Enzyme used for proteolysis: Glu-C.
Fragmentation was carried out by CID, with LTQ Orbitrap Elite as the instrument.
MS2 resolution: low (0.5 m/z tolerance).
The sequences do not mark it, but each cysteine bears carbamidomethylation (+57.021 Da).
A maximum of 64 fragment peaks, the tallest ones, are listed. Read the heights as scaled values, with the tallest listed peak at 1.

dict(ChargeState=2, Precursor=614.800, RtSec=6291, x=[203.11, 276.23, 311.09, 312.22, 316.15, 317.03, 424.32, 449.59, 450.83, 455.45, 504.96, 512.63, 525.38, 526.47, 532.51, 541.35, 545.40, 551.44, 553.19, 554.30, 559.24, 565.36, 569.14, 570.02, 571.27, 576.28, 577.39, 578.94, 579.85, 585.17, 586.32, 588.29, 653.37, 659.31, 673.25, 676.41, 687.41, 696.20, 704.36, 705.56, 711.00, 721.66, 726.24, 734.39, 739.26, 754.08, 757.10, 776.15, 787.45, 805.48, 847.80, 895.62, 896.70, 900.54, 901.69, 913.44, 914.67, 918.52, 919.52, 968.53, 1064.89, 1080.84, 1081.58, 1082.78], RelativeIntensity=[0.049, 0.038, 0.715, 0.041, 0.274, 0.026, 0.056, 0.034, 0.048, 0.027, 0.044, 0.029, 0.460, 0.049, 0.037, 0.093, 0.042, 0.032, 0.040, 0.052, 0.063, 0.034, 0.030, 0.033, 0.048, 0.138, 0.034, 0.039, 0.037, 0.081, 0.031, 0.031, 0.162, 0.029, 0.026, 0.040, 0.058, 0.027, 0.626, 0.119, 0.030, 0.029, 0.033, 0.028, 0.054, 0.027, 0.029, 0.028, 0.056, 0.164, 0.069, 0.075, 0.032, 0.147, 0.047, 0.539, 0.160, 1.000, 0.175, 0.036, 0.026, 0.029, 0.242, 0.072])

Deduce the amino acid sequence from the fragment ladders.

With m/z 614.800 and charge 2+, the precursor has a neutral mass of 1227.585 Da.

y series, C-terminal residue first, counted from water plus a proton (19.018):
y2 311.09: +292.07 = a gap that fits E + Y (order open)
y3 424.32: +113.23 = L/I
y4 525.38: +101.06 = T
y5 653.37: +127.99 = K/Q
y7 913.44: +260.07 = a gap that fits E + M, or F + L/I, or L/I + M(+15.99), or P + Y (order open)
Remainder from the last y ion to MH+: 315.15 = a gap that fits E + W (order open)

b series from the N-terminal end, starting value H+ (1.007):
b2 203.11: +202.10 = a gap that fits A + M, or D + S, or T + T (order open)
b3 316.15: +113.04 = L/I
b5 576.28: +260.13 = a gap that fits E + M, or F + L/I, or L/I + M(+15.99), or P + Y (order open)
b6 704.36: +128.08 = K/Q
b7 805.48: +101.12 = T
b8 918.52: +113.04 = L/I
b9 1081.58: +163.06 = Y
Last b ion to whole peptide (MH+, less water): 129.00 = E

The steps fix <gap 202.10>L<gap 260.13>(K/Q)TLYE, where a mass stands for residues that they leave open. L stands for leucine or isoleucine, which have the same mass.

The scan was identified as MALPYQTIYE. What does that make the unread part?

202.10: MA, 202.078 by calculation
260.13: PY, 260.116 by calculation
Its calculated mass is 1227.585 Da, and the precursor gives 1227.585.

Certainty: secure, 99%
Annotation: 311.09 y2 | 424.32 y3 | 525.38 y4 | 653.37 y5 | 913.44 y7 | 203.11 b2 | 316.15 b3 | 576.28 b5 | 704.36 b6 | 805.48 b7 | 918.52 b8 | 1081.58 b9 | 687.41 b6-NH3 | 787.45 b7-H2O | 900.54 b8-H2O | 676.41 a6 | 526.47 y4+i | 577.39 b5+i | 705.56 b6+i | 901.69 b8-H2O+i | 919.52 b8+i | 1082.78 b9+i